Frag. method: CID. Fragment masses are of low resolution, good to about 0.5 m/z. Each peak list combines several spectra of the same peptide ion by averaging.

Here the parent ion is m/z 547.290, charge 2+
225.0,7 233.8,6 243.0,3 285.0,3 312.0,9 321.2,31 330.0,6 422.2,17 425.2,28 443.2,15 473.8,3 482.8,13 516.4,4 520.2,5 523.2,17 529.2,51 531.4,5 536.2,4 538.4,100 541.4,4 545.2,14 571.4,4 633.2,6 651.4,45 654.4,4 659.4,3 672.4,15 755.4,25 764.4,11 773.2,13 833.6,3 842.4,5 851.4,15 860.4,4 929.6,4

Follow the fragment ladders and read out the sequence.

Given a precursor m/z of 547.290 and a charge of 2+, the neutral mass equals 1092.565 Da.

Stepping through the y ions from the C-terminus, beginning from water plus a proton (19.018):
y(n) 321.2: +302.2 = unidentified residues
y(n) 422.2: +101.0 = T
y(n) 523.2: +101.0 = T
y(n) 651.4: +128.2 = K/Q
y(n) 764.4: +113.0 = L/I
y(n) 851.4: +87.0 = S
From the last y ion to the intact peptide (MH+): 242.2 = maybe E + L/I, or K/Q + N; order not shown

Starting from a proton (1.007), the b series reads from the N-terminus:
b2 243.0: +242.0 = maybe E + L/I, or K/Q + N; order not shown
b3 330.0: +87.0 = S
b4 443.2: +113.2 = L/I
b5 571.4: +128.2 = K/Q
b6 672.4: +101.0 = T
b7 773.2: +100.8 = T
b8 860.4: +87.2 = S
Going from the last b ion to the whole peptide (MH+ minus water): 215.2 = maybe K/Q + S, or N + T; order not shown

So far the sequence reads (242.0 Da)SL(K/Q)TTS(215.2 Da), with masses in place of the unread parts. L = Leu or Ile.

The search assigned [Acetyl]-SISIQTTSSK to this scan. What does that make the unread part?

[Acetyl]-SI weighs 242.127, for the gap of 242.0.
SK weighs 215.127, for the gap of 215.2.
Calculated mass 1092.566 Da; observed 1092.565 Da.

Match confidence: 0.99
Peak labels: 225.0 b2-H2O, 243.0 b2, 312.0 b3-H2O, 321.2 y3, 330.0 b3, 422.2 y4, 425.2 b4-H2O, 443.2 b4, 482.8 y9++, 523.2 y5, 538.4 precursor-H2O++, 571.4 b5, 633.2 y6-H2O, 651.4 y6, 654.4 b6-H2O, 672.4 b6, 755.4 b7-H2O, 764.4 y7, 773.2 b7, 842.4 b8-H2O, 851.4 y8, 860.4 b8, 929.6 b9-H2O